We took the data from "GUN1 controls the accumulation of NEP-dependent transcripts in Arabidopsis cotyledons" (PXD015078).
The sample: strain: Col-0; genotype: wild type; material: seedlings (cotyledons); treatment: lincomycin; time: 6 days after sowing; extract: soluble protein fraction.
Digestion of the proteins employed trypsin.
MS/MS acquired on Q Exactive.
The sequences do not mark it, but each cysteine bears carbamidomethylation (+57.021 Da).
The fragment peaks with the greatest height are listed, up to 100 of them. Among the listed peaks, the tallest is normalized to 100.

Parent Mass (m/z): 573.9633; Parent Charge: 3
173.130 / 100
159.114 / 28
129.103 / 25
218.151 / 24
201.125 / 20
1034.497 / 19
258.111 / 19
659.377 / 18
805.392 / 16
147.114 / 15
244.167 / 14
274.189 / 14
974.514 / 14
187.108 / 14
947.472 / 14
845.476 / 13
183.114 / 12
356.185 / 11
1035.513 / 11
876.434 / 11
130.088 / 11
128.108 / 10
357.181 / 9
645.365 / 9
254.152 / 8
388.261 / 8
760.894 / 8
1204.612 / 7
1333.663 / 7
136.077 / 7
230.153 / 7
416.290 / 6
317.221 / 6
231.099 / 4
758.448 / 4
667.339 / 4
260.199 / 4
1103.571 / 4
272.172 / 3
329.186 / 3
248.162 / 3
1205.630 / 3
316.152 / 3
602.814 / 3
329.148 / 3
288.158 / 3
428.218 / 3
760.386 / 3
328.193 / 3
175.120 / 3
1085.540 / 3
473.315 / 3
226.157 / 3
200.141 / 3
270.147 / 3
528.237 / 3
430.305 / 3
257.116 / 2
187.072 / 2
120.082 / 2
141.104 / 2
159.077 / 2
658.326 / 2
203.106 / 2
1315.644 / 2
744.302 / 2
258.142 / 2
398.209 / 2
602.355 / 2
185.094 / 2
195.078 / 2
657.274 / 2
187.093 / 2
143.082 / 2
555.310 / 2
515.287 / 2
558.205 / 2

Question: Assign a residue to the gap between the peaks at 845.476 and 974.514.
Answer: Peak-to-peak difference 129.038; matches glutamate (E), residue mass 129.043.

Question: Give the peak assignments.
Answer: 147.114 = y1 +K | 244.167 = y2 +P | 473.315 = y4 +TK | 602.355 = y5 +E | 659.377 = y6 +G | 758.448 = y7 +V | 845.476 = y8 +S | 974.514 = y9 +E | 1103.571 = y10 +E | 1204.612 = y11 +T | 602.814 = y11²⁺ | 1333.663 = y12 +E | 667.339 = y12²⁺ | 760.386 = y14²⁺ +SV | 201.125 = b2 +SI | 288.158 = b3 +S | 129.103 = y1-H2O | 130.088 = y1-NH3 | 226.157 = y2-H2O | 1085.540 = y10-H2O | 1315.644 = y12-H2O | 658.326 = y12-H2O²⁺ | 183.114 = b2-H2O | 270.147 = b3-H2O | 173.130 = a2 | 159.077 = GE-CO internal | 159.114 = SV-CO internal | 187.072 = GE internal | 187.108 = SV internal | 203.106 = ET-CO internal | 230.153 = TK internal | 231.099 = ET internal | 316.152 = SVE internal

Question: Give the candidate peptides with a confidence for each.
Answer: SISVETEESVGETKPK
Confidence: 99%
Lower-ranked matches: none

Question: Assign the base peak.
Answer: The peak at m/z 173.130 is the ion a2, which here means the first 2 residues (SI), charge 1+, minus CO.